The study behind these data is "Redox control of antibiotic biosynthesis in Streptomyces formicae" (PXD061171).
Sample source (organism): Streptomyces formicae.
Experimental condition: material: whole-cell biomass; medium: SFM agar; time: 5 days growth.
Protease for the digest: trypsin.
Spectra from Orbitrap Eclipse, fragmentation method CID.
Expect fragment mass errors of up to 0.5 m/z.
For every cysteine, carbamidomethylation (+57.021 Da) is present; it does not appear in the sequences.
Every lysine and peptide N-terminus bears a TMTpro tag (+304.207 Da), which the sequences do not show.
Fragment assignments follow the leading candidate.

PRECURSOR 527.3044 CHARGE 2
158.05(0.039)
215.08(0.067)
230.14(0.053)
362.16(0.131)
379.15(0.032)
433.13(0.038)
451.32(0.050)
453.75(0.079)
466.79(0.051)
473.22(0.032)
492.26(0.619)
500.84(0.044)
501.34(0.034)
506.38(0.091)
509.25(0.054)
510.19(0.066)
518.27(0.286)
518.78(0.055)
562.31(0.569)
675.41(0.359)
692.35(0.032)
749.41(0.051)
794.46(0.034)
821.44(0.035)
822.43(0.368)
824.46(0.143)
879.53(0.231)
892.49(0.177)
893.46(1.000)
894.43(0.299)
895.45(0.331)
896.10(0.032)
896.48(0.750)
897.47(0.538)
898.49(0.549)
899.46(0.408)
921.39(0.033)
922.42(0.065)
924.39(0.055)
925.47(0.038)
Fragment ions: 492.26: y4; 562.31: b3; 822.43: b5; 675.41: b4; 518.27: p-H2O++; 879.53: b6; 362.16: b1 or y3-NH3; 215.08: y2-NH3; 158.05: y1-NH3; 433.13: b2; 794.46: a5; 379.15: y3; 692.35: y6
What it could be:
1. GAELFGR | confident, 99%
Mass error: +0.3 ppm
Matched intensity: 35%
Backbone bonds with an ion: 6 of 6
Observed mass: 1052.594 Da